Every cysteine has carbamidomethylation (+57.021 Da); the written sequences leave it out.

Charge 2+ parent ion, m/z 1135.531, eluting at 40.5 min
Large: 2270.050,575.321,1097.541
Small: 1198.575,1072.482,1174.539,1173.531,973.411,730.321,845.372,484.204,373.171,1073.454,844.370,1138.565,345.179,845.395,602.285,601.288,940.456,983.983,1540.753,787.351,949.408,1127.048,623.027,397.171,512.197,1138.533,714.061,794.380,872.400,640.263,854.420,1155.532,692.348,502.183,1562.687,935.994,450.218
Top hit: VDSAVEEGGEVTPFYDPM[Oxidation]IAK
Certainty: 90%
Intensity explained: 80%
Bonds covered: 9 of 20
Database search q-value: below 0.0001
From protein: Methylcrotonyl-CoA carboxylase biotin-containing subunit (CCNA_02250, A0A0H3C9X8)
Location: 372-392
Protein's organism: Caulobacter vibrioides
Observed mass: 2269.047 Da
Marked peaks: 345.179 a4 | 373.171 b4 | 575.321 y5 | 601.288 b6 | 730.321 b7 | 787.351 b8 | 844.370 b9 | 940.456 y17-H2O++ | 973.411 b10 | 1072.482 b11 | 1097.541 y9 | 1155.532 b12-H2O | 1173.531 b12 | 1174.539 b12 13C | 1198.575 y10 | 1540.753 y14 | 1562.687 b15-H2O | 2270.050 parent

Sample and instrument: Sample: Caulobacter vibrioides NA1000. Experimental condition: strain: NA1000; medium: PYE. The proteins were cleaved with trypsin. Spectrometer: timsTOF Pro.